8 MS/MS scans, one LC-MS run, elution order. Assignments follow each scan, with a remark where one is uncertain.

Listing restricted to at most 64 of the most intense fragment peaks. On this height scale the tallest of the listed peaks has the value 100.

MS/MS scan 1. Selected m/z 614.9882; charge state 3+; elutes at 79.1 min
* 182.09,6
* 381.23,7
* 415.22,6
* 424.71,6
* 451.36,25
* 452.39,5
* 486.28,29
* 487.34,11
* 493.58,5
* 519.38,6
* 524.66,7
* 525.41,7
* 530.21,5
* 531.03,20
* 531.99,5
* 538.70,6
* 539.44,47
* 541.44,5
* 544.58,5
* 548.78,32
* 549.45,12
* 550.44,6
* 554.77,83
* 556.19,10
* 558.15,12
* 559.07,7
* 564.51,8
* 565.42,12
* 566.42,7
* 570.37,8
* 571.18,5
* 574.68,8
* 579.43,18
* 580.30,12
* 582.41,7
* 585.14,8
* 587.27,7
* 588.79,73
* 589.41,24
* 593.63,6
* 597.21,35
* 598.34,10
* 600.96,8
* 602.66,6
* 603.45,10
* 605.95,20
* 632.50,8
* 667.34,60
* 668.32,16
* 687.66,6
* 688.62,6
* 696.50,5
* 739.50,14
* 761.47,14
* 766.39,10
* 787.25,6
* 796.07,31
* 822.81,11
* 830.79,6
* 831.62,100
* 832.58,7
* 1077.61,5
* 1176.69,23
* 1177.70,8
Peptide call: [+304.2071]-TILESNDVP[+15.9949]GMLAY
Confidence: tentative
Lower-ranked matches: [+304.2071]-TILESNDVPGM[+15.9949]LAY (tentative)
Positional isomers that this scan does not fully resolve.
Explained peaks (best match): 182.09 -> y1; 519.38 -> b2; 539.44 -> b7^2; 588.79 -> b8^2; 632.50 -> b3; 667.34 -> y6; 668.32 -> y6+i; 739.50 -> b11^2; 761.47 -> b4; 766.39 -> y7; 796.07 -> b12^2; 831.62 -> b13^2; 1077.61 -> b7; 1176.69 -> b8; 1177.70 -> b8+i

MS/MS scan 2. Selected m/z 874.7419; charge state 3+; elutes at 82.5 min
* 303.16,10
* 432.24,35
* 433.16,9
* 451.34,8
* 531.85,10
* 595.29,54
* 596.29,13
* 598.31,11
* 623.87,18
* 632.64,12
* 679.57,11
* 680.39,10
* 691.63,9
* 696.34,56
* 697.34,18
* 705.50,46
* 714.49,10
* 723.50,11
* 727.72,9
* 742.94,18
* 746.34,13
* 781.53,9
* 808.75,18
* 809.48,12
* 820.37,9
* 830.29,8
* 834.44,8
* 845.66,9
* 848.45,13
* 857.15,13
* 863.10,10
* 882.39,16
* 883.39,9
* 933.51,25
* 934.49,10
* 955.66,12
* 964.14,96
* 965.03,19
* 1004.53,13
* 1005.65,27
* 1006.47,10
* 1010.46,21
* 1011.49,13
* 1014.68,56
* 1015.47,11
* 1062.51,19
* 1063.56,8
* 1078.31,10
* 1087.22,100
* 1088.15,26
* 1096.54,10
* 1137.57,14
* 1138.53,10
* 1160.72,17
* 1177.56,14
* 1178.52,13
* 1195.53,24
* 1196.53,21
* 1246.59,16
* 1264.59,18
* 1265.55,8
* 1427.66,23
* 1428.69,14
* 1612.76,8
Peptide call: [+304.2071]-WIN[+0.9840]DVEDSYGQQWTYEQR
Confidence: good
PTMs: a TMTpro tag on the N-terminus and deamidation on N3 | Precursor error: +1.7 ppm | Explained intensity: 74%
Explained peaks: 303.16 -> y2; 432.24 -> y3; 433.16 -> y3+i; 595.29 -> y4; 596.29 -> y4+i; 598.31 -> y9^2; 696.34 -> y5; 697.34 -> y5+i; 705.50 -> b9-18^2; 714.49 -> b9^2 or y11-18^2; 723.50 -> y11^2; 742.94 -> b10^2; 834.44 -> b4; 845.66 -> y13^2; 882.39 -> y6; 883.39 -> y6+i; 933.51 -> b5; 934.49 -> b5+i; 964.14 -> b13^2; 1005.65 -> b14-18^2; 1010.46 -> y7; 1011.49 -> y7+i; 1014.68 -> b14^2; 1062.51 -> b6; 1063.56 -> b6+i; 1087.22 -> b15-18^2; 1138.53 -> y8; 1160.72 -> b16^2; 1177.56 -> b7; 1178.52 -> b7+i; 1195.53 -> y9; 1196.53 -> y9+i; 1246.59 -> b8-18; 1264.59 -> b8; 1265.55 -> b8+i; 1427.66 -> b9; 1428.69 -> b9+i; 1612.76 -> b11

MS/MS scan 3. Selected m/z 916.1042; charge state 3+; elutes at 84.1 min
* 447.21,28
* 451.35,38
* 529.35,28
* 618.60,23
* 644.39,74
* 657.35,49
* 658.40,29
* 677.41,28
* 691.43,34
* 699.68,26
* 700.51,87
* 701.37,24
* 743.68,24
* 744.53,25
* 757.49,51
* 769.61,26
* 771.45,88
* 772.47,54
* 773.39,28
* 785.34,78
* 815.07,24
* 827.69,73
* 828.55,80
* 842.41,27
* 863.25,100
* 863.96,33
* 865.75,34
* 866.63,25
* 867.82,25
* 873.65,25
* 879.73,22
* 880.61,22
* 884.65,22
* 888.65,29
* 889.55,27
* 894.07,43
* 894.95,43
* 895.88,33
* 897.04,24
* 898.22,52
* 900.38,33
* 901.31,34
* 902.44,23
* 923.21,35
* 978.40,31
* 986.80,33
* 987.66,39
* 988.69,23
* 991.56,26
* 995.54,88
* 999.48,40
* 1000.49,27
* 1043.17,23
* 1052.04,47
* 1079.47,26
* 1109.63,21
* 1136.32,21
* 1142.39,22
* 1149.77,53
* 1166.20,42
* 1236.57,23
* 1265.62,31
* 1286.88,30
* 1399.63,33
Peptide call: [+304.2071]-SLWN[+0.9840]GDTGEC[+57.0215]TDNAYIDIQLR
Confidence: good
PTMs: a TMTpro tag on the N-terminus, deamidation on N4 and carbamidomethylation on C10 | Precursor error: +1.1 ppm | Explained intensity: 23%
Explained peaks: 529.35 -> y4; 644.39 -> y5; 691.43 -> b3; 757.49 -> y6; 978.40 -> b6; 991.56 -> y8; 995.54 -> b15^2; 1043.17 -> b16-18^2; 1052.04 -> b16^2; 1079.47 -> b7; 1109.63 -> b17^2; 1166.20 -> b18^2; 1265.62 -> b9; 1286.88 -> b20^2

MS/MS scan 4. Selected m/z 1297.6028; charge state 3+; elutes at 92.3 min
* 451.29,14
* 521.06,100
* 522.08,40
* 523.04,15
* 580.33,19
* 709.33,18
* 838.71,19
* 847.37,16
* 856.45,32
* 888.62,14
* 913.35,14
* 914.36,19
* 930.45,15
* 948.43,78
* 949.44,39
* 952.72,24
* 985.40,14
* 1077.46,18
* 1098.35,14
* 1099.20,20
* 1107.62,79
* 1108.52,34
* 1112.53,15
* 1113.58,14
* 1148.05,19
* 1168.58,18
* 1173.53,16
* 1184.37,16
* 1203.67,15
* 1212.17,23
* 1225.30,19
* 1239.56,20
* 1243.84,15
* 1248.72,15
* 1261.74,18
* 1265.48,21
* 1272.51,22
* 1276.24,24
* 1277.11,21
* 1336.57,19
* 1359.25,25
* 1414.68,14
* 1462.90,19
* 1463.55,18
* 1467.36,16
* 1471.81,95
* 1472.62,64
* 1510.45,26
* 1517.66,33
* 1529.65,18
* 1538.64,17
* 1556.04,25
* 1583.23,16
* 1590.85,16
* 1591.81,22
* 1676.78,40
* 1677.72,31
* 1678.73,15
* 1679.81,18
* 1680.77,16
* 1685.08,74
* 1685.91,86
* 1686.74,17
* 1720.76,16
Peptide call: [+304.2071]-ELDQGTPQYMENM[+15.9949]EQVFEQC[+57.0215]QQFEEK[+304.2071] as its M+1 isotope
Confidence: tentative
Lower-ranked matches: [+304.2071]-ELDQGTPQYM[+15.9949]ENMEQVFEQC[+57.0215]QQFEEK[+304.2071] as its M+1 isotope (speculative)
Positional isomers that this scan does not fully resolve.
Explained peaks (best match): 451.29 -> y1; 580.33 -> y2; 709.33 -> y3; 847.37 -> b5; 856.45 -> y4; 888.62 -> y11^2; 930.45 -> b6-18; 948.43 -> b6; 949.44 -> b6+i; 952.72 -> y12^2; 1107.62 -> b16^2; 1112.53 -> y6; 1173.53 -> b8; 1212.17 -> y16^2; 1272.51 -> y7; 1336.57 -> b9; 1359.25 -> y18^2; 1471.81 -> y20^2; 1517.66 -> b22^2; 1529.65 -> y9; 1676.78 -> y10; 1677.72 -> y10+i

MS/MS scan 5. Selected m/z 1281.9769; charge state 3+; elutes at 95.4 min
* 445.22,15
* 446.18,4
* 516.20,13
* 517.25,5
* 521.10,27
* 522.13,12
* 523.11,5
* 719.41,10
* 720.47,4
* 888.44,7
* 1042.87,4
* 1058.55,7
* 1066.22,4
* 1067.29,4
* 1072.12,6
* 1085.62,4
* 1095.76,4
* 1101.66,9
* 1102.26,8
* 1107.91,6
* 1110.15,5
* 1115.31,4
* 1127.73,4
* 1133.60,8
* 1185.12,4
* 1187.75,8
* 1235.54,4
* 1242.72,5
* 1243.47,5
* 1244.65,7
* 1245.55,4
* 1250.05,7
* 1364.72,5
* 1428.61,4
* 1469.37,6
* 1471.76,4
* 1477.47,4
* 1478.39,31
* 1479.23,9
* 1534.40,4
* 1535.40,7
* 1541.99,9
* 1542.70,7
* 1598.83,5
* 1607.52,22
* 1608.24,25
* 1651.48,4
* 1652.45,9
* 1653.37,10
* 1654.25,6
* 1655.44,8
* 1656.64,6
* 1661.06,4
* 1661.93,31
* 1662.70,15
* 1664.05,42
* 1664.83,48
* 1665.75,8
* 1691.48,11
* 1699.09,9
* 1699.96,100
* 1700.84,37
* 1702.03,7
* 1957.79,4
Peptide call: [+304.2071]-TLSLPELEQQQEQQQEQQQEQVQMLAPLES as its M+2 isotope
Confidence: tentative
Lower-ranked matches: [+304.2071]-TLSLPELEQQQEQQQEQQQ[+0.9840]EQVQMLAPLES as its M+1 isotope (speculative)
Deamidation and a 13C precursor both add about 1 Da.
Explained peaks (best match): 445.22 -> y4; 446.18 -> y4+i; 516.20 -> y5; 517.25 -> y5+i; 719.41 -> b4; 720.47 -> b4+i; 888.44 -> y8; 1058.55 -> b7; 1187.75 -> b8; 1235.54 -> b18^2; 1244.65 -> y11; 1245.55 -> y11+i; 1541.99 -> b23^2; 1607.52 -> b24^2; 1653.37 -> y28-18^2; 1664.05 -> b25^2; 1699.09 -> b26^2

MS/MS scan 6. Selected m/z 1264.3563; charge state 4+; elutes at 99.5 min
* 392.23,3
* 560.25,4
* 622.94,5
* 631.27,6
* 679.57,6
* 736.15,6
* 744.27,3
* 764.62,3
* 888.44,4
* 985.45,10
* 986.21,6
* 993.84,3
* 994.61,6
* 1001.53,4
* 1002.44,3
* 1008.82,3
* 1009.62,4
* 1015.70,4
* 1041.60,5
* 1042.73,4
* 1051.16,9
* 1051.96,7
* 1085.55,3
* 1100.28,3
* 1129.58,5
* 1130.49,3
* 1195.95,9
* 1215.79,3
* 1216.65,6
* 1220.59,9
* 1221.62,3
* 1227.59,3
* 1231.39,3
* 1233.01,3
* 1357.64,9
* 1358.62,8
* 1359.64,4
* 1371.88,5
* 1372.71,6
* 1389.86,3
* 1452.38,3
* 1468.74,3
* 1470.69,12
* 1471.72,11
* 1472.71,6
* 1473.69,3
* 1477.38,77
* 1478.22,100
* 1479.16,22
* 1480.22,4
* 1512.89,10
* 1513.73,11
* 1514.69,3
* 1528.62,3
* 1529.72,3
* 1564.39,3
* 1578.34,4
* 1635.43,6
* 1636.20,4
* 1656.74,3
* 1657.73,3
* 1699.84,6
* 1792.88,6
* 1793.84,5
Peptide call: [+304.2071]-SPAAEQLQDILGEEDEAPNPTLFTEMDTLQHDGDQM[+15.9949]EWK[+304.2071] as its M+1 isotope
Confidence: fair
Lower-ranked matches: [+304.2071]-SPAAEQLQDILGEEDEAPNPTLFTEM[+15.9949]DTLQHDGDQMEWK[+304.2071] as its M+1 isotope (speculative)
Positional isomers that this scan does not fully resolve.
Explained peaks (best match): 392.23 -> b1; 560.25 -> b3; 631.27 -> b4; 888.44 -> b6; 985.45 -> y22^3; 1001.53 -> b7; 1002.44 -> b7+i; 1041.60 -> y5; 1042.73 -> y5+i; 1051.16 -> b17^2; 1129.58 -> b8; 1130.49 -> b8+i; 1195.95 -> b20-18^2; 1227.59 -> b9-17; 1357.64 -> b10; 1358.62 -> b10+i; 1371.88 -> y20^2; 1470.69 -> b11; 1471.72 -> b11+i; 1477.38 -> y22^2; 1512.89 -> y23^2; 1656.74 -> b13; 1657.73 -> b13+i

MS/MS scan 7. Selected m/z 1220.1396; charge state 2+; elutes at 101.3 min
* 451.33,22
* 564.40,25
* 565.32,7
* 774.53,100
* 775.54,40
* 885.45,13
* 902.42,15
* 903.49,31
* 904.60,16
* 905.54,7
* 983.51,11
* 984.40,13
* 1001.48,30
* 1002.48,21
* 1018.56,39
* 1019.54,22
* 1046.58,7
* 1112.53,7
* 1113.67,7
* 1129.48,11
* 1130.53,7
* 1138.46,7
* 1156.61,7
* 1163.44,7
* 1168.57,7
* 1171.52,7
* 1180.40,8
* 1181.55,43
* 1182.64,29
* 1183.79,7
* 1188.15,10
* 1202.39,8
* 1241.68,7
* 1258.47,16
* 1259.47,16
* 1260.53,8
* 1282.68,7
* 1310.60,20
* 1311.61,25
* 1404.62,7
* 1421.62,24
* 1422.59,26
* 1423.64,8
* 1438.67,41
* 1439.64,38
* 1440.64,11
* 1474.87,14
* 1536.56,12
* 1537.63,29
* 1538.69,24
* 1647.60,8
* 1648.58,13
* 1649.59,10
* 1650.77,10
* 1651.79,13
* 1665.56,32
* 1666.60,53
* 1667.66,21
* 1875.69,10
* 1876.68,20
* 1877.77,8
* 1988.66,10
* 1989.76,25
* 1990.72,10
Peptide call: NVDMLSELVQEYDEPILK[+304.2071]
Confidence: firm
PTMs: a TMTpro tag on K18 | Precursor error: +2.9 ppm | Explained intensity: 69%
Explained peaks: 451.33 -> y1; 564.40 -> y2; 565.32 -> y2+i; 774.53 -> y4; 775.54 -> y4+i; 885.45 -> b8-17 or y5-18; 902.42 -> b8; 903.49 -> y5; 904.60 -> y5+i; 983.51 -> b9-18; 984.40 -> b9-17; 1001.48 -> b9; 1002.48 -> b9+i; 1018.56 -> y6; 1019.54 -> y6+i; 1112.53 -> b10-17; 1129.48 -> b10; 1130.53 -> b10+i; 1181.55 -> y7; 1182.64 -> y7+i; 1241.68 -> b11-17; 1258.47 -> b11; 1310.60 -> y8; 1404.62 -> b12-17; 1421.62 -> b12; 1438.67 -> y9; 1439.64 -> y9+i; 1536.56 -> b13; 1537.63 -> y10; 1538.69 -> y10+i; 1647.60 -> b14-18; 1648.58 -> b14-17; 1649.59 -> b14-17+i; 1665.56 -> b14; 1875.69 -> b16; 1988.66 -> b17

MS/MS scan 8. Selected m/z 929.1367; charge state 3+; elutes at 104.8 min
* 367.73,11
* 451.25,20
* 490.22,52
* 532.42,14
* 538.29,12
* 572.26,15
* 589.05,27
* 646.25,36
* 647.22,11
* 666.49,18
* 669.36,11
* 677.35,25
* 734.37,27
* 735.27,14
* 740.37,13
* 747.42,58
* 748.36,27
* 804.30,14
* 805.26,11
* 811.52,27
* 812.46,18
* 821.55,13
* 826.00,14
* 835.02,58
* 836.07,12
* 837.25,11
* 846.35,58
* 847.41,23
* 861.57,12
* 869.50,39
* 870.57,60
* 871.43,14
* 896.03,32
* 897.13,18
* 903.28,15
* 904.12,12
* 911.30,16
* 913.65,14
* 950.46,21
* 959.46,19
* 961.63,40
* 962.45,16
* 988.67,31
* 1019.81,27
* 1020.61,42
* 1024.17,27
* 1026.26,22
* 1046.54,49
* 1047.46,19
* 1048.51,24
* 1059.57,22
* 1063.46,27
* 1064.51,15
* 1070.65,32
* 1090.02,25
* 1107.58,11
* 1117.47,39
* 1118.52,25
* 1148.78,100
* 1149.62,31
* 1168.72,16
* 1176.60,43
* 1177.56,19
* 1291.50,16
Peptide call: [+304.2071]-QAADM[+15.9949]ILLDDN[+0.9840]FASIVTGVEEGR
Confidence: good
PTMs: a TMTpro tag on the N-terminus, oxidation on M5 and deamidation on N11 | Precursor error: +2.5 ppm | Explained intensity: 59%
Explained peaks: 490.22 -> y4; 572.26 -> y5-17; 589.05 -> y5 or b8^2; 646.25 -> y6; 647.22 -> y6+i; 747.42 -> y7; 748.36 -> y7+i; 826.00 -> b12-18^2; 835.02 -> b12^2; 846.35 -> y8; 847.41 -> y8+i; 861.57 -> b13-18^2 or y16^2; 870.57 -> b13^2; 950.46 -> b6; 959.46 -> y9; 961.63 -> b15-18^2; 1046.54 -> y10; 1047.46 -> y10+i; 1048.51 -> y19^2; 1063.46 -> b7; 1064.51 -> b7+i; 1070.65 -> b17^2; 1090.02 -> b18-18^2; 1117.47 -> y11; 1118.52 -> y11+i; 1148.78 -> b19^2; 1176.60 -> b8; 1177.56 -> b8+i; 1291.50 -> b9

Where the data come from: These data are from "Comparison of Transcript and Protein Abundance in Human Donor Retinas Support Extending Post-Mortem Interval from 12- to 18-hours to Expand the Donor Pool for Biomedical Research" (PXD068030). Sample source (organism): Homo sapiens. Recorded for this sample: material: retina (macular punch inferior to fovea); mixed in multiplex: post-mortem interval 12 h and 18 h, 7 donors; fraction: high pH fraction 21% acetonitrile. Peptides were produced with trypsin as the protease. Instrument: Orbitrap Eclipse; fragmentation: CID. Expect fragment mass errors of up to 0.5 m/z.